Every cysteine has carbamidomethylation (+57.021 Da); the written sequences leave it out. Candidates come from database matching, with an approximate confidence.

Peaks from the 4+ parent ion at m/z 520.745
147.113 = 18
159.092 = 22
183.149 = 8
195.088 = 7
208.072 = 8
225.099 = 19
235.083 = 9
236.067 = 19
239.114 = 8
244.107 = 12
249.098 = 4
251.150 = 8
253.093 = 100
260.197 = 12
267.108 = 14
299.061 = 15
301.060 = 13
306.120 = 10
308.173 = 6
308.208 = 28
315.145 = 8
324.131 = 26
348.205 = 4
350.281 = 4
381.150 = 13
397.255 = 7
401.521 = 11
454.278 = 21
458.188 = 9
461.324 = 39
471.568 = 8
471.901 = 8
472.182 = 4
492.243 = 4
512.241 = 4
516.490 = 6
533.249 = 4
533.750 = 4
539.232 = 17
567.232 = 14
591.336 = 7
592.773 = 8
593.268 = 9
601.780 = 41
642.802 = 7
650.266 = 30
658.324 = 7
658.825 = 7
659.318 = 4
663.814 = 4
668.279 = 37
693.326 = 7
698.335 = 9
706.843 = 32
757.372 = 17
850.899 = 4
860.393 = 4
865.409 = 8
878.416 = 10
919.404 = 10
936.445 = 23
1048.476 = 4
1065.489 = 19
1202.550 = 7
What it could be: {"DHAGWTPLHEACNHGHLK": 0.99}
Monoisotopic mass: 2078.9493 Da | Intensity explained: 75% | Bonds covered: 15 of 17 | Taxon: Homo sapiens | Precursor neutral mass: 2078.951 Da
Annotated peaks:
147.113 = 18 [y1]
159.092 = 22 [immonium W]
183.149 = 8 [unknown]
195.088 = 7 [internal HG]
208.072 = 8 [unknown]
225.099 = 19 [a2]
235.083 = 9 [b2-H2O]
236.067 = 19 [unknown]
239.114 = 8 [internal HE-CO]
244.107 = 12 [internal GW]
249.098 = 4 [internal HE-H2O]
251.150 = 8 [internal LH]
253.093 = 100 [b2]
260.197 = 12 [y2]
267.108 = 14 [internal HE]
299.061 = 15 [unknown]
301.060 = 13 [unknown]
306.120 = 10 [b3-H2O]
308.173 = 6 [internal GHL]
308.208 = 28 [unknown]
315.145 = 8 [internal AGW]
324.131 = 26 [b3]
348.205 = 4 [internal PLH]
350.281 = 4 [unknown]
381.150 = 13 [b4]
397.255 = 7 [y3]
401.521 = 11 [y10+++]
454.278 = 21 [y4]
458.188 = 9 [unknown]
461.324 = 39 [unknown]
471.568 = 8 [y12+++]
471.901 = 8 [y12+++ 13C]
472.182 = 4 [unknown]
492.243 = 4 [unknown]
512.241 = 4 [unknown]
516.490 = 6 [parent-NH3++++]
533.249 = 4 [y9++]
533.750 = 4 [y9++ 13C]
539.232 = 17 [unknown]
567.232 = 14 [b5]
591.336 = 7 [y5]
592.773 = 8 [y10-H2O++]
593.268 = 9 [y10-NH3++]
601.780 = 41 [y10++]
642.802 = 7 [unknown]
650.266 = 30 [b6-H2O]
658.324 = 7 [y11++]
658.825 = 7 [y11++ 13C]
659.318 = 4 [unknown]
663.814 = 4 [unknown]
668.279 = 37 [b6]
693.326 = 7 [unknown]
698.335 = 9 [y12-NH3++]
706.843 = 32 [y12++]
757.372 = 17 [y13++]
850.899 = 4 [unknown]
860.393 = 4 [unknown]
865.409 = 8 [y7]
878.416 = 10 [b8]
919.404 = 10 [unknown]
936.445 = 23 [y8]
1048.476 = 4 [unknown]
1065.489 = 19 [y9]
1202.550 = 7 [y10]

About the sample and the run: The biological material was derived from Homo sapiens. Sample details: strain: U2OS; treatment: hydroxyurea; time: 24 h; extract: His10-SUMO-2 conjugate purification (denaturing). Protein cleavage by trypsin. Frag. method: HCD.